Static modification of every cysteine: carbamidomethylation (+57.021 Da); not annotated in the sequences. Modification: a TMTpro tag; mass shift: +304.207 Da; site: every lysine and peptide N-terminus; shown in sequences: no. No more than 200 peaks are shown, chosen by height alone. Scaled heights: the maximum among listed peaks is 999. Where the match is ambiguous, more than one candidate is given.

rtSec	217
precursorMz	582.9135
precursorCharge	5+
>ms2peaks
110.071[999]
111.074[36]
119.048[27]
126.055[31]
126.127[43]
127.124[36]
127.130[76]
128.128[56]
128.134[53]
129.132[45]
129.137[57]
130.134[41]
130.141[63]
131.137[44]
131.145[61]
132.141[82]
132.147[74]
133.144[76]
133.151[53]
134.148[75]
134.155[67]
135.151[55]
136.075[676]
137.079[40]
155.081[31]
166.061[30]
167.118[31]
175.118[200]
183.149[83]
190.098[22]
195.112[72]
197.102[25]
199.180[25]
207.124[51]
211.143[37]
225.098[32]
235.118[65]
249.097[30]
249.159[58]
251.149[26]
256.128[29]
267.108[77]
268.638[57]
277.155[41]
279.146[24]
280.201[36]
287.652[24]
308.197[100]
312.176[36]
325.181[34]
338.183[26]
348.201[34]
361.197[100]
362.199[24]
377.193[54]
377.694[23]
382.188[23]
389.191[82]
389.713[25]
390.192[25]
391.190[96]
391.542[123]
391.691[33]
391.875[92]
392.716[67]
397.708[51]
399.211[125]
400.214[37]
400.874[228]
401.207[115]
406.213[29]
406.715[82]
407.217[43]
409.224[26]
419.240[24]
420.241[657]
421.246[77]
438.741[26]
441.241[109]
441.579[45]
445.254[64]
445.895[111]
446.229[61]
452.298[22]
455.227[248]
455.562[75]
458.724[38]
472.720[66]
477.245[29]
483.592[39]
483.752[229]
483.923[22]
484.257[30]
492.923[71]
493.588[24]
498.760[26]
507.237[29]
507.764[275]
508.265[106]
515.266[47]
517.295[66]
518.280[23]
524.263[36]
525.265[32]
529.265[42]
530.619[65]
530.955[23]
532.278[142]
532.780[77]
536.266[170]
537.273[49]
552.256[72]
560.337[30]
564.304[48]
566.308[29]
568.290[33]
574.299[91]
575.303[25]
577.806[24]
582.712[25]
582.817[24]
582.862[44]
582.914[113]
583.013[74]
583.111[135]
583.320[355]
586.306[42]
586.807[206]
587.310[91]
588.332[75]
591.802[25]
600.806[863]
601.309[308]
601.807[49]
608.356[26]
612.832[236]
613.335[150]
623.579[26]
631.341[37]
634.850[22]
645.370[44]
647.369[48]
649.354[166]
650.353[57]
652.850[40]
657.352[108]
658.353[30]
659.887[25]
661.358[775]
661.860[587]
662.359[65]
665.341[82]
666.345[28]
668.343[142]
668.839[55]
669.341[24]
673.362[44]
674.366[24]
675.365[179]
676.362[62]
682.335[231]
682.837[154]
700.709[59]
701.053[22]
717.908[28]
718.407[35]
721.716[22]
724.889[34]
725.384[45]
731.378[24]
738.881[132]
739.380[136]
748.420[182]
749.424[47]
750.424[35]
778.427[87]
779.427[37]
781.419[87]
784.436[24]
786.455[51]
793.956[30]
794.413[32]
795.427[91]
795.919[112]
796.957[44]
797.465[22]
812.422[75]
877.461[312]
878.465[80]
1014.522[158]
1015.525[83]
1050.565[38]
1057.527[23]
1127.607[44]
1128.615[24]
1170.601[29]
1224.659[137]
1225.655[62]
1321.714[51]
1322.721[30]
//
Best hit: DPASHPGPHYLLPPIHEVIHSHR
Confidence: almost certain
Mods: only the fixed ones
Formula: C127[13C]7H201N37[15N]2O34
Theoretical neutral mass: 2909.5374 Da
Matched intensity: 80%
Cleavages seen: 21 of 22
Protein's organism: Homo sapiens
Order taken from the database: P6-G7
Ions assigned: 175.118 is y1+ | 312.176 is y2+ | 399.211 is y3+ | 536.266 is y4+ | 268.638 is y4++ | 649.354 is y5+ | 325.181 is y5++ | 748.420 is y6+ | 877.461 is y7+ | 1014.522 is y8+ | 507.764 is y8++ | 1127.607 is y9+ | 564.304 is y9++ | 1224.659 is y10+ | 612.832 is y10++ | 1321.714 is y11+ | 661.358 is y11++ | 441.241 is y11+++ | 717.908 is y12++ | 420.241 is b1+ | 517.295 is b2+ | 588.332 is b3+ | 675.365 is b4+ | 812.422 is b5+ | 406.715 is b5++ | 483.752 is b7++ | 532.278 is b8++ | 600.806 is b9++ | 400.874 is b9+++ | 682.335 is b10++ | 455.227 is b10+++ | 738.881 is b11++ | 492.923 is b11+++ | 795.427 is b12++ | 530.619 is b12+++ | 721.716 is b17+++ | 382.188 is y3-NH3+ | 631.341 is y5-H2O+ | 498.760 is y8-H2O++ | 652.850 is y11-NH3++ | 657.352 is b4-H2O+ | 794.413 is b5-H2O+ | 397.708 is b5-H2O++ | 591.802 is b9-H2O++ | 560.337 is a3+ | 647.369 is a4+ | 582.914 is parent^5 | 155.081 is int PG | 167.118 is int PP-CO | 183.149 is int LP-CO | 195.112 is int PP | 197.102 is int SH-CO | 207.124 is int HP-CO | 211.143 is int LP | 225.098 is int SH | 235.118 is int HP | 249.097 is int HE-H2O | 249.159 is int YL-CO | 251.149 is int IH | 256.128 is int PAS | 267.108 is int HE | 277.155 is int YL | 308.197 is int LPP | 338.183 is int IHS | 348.201 is int PIH | 389.191 is int HPGP | 445.254 is int PPIH | 477.245 is int PIHE | 552.256 is int PGPHY | 574.299 is int PPIHE | 665.341 is int PGPHYL | 673.362 is int PPIHEV | 110.071 is H immonium | 136.075 is Y immonium | 126.127 is tag reporter | 127.124 is tag reporter | 127.130 is tag reporter | 128.128 is tag reporter | 128.134 is tag reporter | 129.132 is tag reporter | 129.137 is tag reporter | 130.134 is tag reporter | 130.141 is tag reporter | 131.137 is tag reporter | 131.145 is tag reporter | 132.141 is tag reporter | 132.147 is tag reporter | 133.144 is tag reporter | 133.151 is tag reporter | 134.148 is tag reporter | 134.155 is tag reporter | 135.151 is tag reporter | 111.074 is H immonium isotope | 137.079 is Y immonium isotope | 390.192 is int HPGP isotope | 400.214 is y3+ isotope | 401.207 is b9+++ isotope | 407.217 is b5++ isotope | 421.246 is b1+ isotope | 441.579 is y11+++ isotope | 455.562 is b10+++ isotope | 484.257 is b7++ isotope | 508.265 is y8++ isotope | 530.955 is b12+++ isotope | 532.780 is b8++ isotope | 537.273 is y4+ isotope | 575.303 is int PPIHE isotope | 583.111 is parent^5 isotope | 601.309 is b9++ isotope | 601.807 is b9++ 2nd isotope | 613.335 is y10++ isotope | 650.353 is y5+ isotope | 658.353 is b4-H2O+ isotope | 661.860 is y11++ isotope | 662.359 is y11++ 2nd isotope | 666.345 is int PGPHYL isotope | 674.366 is int PPIHEV isotope | 676.362 is b4+ isotope | 682.837 is b10++ isotope | 718.407 is y12++ isotope | 739.380 is b11++ isotope | 749.424 is y6+ isotope | 750.424 is y6+ 2nd isotope | 878.465 is y7+ isotope | 1015.525 is y8+ isotope | 1128.615 is y9+ isotope | 1225.655 is y10+ isotope | 1322.721 is y11+ isotope

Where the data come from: Organism(s): Homo sapiens. Recorded for this sample: run type: fraction series; material: spinal cord tissue; extract: high-pH reversed-phase peptide fraction; fraction: 06. The digesting enzyme was trypsin. Fragmentation: HCD; instrument: Orbitrap Astral.